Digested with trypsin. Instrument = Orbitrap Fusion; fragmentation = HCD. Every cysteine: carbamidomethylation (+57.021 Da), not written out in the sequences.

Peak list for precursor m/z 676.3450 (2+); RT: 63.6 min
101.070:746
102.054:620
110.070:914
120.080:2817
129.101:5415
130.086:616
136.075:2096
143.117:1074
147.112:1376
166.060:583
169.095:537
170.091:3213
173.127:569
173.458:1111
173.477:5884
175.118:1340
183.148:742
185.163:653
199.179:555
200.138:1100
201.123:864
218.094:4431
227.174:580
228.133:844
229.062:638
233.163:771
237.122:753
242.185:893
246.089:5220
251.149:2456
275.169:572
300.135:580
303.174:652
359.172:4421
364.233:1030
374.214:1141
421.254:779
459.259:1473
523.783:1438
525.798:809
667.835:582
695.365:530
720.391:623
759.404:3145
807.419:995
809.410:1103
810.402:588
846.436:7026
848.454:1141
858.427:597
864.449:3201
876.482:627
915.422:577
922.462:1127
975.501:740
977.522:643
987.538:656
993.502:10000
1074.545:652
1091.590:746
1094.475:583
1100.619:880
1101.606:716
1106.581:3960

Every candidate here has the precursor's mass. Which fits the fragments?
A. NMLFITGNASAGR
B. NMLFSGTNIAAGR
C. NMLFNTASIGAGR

Candidate B. Count of matched b and y ions: 7 for A, 9 for B and 7 for C.

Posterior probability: 99%
Peaks accounted for: 993.50 -> y10, 846.44 -> y9, 246.09 -> b2, 218.09 -> a2, 359.17 -> b3, 1106.58 -> y11, 759.40 -> y8, 120.08 -> imm(F), 175.12 -> y1, 374.21 -> y4, 200.14 -> int(NI-CO), 228.13 -> int(NI), 975.50 -> y10-H2O, 303.17 -> y3, 229.06 -> b2-NH3